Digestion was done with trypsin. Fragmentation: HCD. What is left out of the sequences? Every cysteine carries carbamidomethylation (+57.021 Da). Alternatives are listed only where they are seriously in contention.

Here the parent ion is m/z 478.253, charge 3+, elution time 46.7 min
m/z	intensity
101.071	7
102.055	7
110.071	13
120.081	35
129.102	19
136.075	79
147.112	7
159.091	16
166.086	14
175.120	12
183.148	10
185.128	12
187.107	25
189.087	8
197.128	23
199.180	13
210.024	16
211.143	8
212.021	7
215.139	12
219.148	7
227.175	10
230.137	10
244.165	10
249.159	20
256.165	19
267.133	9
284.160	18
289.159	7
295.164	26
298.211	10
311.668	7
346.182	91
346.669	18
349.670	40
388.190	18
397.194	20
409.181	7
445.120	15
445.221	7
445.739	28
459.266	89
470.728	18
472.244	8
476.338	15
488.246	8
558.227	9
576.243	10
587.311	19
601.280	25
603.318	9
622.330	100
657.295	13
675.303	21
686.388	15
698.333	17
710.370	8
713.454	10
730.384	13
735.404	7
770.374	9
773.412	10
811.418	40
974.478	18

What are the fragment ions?
622.330 [y(5)+] | 346.182 [y(3)+] | 459.266 [y(4)+] | 136.075 [imm(Y)] | 349.670 [b(6)++] | 811.418 [b(7)+] | 601.280 [b(5)+] | 974.478 [b(8)+] | 698.333 [b(6)+] | 175.120 [y(1)+] | 183.148 [int PL-CO] | 230.137 [y(4)++] | 211.143 [int PL] | 289.159 [y(2)+] | 311.668 [y(5)++] | 102.055 [imm(E)]

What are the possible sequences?
LKDDEPLYIGNR
ID confidence: 0.99
Other contenders: none close